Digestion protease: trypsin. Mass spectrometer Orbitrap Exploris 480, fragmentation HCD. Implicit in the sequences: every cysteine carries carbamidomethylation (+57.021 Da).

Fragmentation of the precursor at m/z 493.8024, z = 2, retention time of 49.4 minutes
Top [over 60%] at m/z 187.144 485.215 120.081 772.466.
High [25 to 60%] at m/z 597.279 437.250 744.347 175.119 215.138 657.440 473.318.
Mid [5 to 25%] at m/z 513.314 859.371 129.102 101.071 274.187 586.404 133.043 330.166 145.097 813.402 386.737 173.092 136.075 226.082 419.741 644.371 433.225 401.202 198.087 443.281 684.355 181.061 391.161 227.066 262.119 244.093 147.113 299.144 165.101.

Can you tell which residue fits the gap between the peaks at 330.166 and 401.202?
Spacing 71.036 -> alanine (A), residue mass 71.037.

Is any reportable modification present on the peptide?
No reportable modification.

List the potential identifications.
1. TLDALGLRK - confident, 99%

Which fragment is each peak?
147.113 = y1, 473.318 = y4, 586.404 = y5, 657.440 = y6, 772.466 = y7, 386.737 = y7^2, 443.281 = y8^2, 215.138 = b2, 330.166 = b3, 401.202 = b4, 129.102 = y1-18, 187.144 = a2
Apparently also in the isolation window: QDFCYVR, charge 2, m/z 494.22; its peaks: 175.119 = y1, 244.093 = b2, 274.187 = y2, 391.161 = b3, 437.250 = y3, 597.279 = y4, 744.347 = y5, 859.371 = y6